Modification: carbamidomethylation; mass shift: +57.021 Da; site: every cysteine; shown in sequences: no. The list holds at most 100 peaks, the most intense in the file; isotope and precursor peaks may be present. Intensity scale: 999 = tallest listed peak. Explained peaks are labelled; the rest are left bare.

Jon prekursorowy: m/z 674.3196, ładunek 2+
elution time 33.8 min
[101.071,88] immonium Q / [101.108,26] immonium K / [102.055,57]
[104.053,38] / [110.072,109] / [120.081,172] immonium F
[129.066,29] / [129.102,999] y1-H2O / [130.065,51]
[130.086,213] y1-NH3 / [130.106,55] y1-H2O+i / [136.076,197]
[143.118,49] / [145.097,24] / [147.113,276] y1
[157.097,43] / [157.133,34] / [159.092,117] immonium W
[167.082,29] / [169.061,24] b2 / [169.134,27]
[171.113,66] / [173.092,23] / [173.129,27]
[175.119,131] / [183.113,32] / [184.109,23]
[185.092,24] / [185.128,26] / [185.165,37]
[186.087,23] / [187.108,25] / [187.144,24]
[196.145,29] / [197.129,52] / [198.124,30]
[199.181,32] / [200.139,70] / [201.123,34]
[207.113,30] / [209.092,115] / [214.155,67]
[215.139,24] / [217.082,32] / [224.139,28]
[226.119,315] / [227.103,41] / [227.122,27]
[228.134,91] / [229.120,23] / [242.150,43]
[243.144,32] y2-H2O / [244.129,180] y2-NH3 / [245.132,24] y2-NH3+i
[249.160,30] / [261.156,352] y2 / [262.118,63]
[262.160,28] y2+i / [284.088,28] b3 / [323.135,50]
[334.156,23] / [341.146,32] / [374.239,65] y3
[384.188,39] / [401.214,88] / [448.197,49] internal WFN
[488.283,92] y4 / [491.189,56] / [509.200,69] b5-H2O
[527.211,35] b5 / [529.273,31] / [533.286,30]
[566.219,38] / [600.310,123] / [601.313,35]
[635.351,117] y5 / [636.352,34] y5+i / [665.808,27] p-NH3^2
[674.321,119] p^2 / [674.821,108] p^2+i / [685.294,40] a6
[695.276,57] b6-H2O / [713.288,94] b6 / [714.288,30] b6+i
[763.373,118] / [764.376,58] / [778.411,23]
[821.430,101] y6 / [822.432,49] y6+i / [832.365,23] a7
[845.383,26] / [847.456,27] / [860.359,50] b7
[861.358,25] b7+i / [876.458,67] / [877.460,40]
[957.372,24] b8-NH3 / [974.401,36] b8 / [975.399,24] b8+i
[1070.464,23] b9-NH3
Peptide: [-17.0265]-QGDDKWFNINK
Conf.: confident, 99%
Precursor mass error: -0.6 ppm; Matched intensity: 55%; Bonds covered: 8 of 10; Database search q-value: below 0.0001; Protein match: General L-amino acid-binding periplasmic protein (aapJ, B6EHS9); Neutral mass: 1346.625 Da
Likely co-fragmented peptide: VALQGNM[+15.9949]DPSILYAQPER, charge 3, m/z 673.34; its peaks: b2 at 171.113 | y1 at 175.119 | y3 at 401.214 | y4 at 529.273 | y5 at 600.310 | y6 at 763.373 | b8 at 845.383 | y7 at 876.458

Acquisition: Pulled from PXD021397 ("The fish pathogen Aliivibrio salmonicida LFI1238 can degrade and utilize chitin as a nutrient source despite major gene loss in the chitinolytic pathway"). Organism of origin: Aliivibrio salmonicida LFI1238. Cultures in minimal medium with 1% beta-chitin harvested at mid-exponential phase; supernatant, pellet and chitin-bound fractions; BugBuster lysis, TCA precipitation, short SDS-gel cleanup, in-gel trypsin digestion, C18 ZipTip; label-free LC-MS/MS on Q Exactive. Experimental condition: strain: LFI1238; medium: minimal medium with 1% beta-chitin as sole carbon source; time: mid-exponential phase. Cleaved with trypsin. The peptide ions were fragmented by HCD; the mass spectrometer was Q Exactive.